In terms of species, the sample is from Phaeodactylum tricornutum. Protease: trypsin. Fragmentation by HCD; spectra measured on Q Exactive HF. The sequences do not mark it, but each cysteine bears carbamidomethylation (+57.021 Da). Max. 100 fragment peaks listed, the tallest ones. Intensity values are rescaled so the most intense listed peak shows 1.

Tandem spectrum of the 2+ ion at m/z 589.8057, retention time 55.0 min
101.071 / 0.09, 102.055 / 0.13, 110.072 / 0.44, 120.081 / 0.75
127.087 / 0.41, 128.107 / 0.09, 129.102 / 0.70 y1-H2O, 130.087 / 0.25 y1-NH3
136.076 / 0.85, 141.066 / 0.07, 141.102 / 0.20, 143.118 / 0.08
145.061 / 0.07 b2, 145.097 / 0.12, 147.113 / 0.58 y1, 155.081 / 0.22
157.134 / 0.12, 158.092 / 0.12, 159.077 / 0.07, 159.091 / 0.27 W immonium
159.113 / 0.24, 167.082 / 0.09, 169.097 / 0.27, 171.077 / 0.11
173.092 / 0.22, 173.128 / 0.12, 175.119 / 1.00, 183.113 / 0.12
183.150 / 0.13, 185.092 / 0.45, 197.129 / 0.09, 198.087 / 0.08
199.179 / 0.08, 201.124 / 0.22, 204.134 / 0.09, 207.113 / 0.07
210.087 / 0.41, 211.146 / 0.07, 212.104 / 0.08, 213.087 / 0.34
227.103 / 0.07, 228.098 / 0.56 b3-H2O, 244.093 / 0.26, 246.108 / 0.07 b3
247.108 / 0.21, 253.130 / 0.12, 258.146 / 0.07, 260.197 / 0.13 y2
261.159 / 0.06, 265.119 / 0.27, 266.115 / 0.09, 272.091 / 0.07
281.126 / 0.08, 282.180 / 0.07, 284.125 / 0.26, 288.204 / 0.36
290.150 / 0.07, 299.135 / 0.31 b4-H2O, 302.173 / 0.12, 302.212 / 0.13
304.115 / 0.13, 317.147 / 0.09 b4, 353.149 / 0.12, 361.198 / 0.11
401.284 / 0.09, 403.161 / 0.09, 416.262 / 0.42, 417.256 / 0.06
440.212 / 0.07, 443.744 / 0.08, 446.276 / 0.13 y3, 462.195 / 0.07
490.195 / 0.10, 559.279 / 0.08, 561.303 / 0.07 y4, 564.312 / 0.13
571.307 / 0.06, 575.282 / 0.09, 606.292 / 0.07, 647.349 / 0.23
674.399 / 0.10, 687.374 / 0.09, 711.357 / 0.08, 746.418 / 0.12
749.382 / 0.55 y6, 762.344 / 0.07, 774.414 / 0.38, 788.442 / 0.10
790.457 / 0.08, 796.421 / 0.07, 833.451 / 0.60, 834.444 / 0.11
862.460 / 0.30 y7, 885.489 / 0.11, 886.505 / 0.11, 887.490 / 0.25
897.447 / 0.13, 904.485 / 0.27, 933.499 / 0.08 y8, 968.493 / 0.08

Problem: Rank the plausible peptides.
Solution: GSTAISTDWIK, near certain, 99%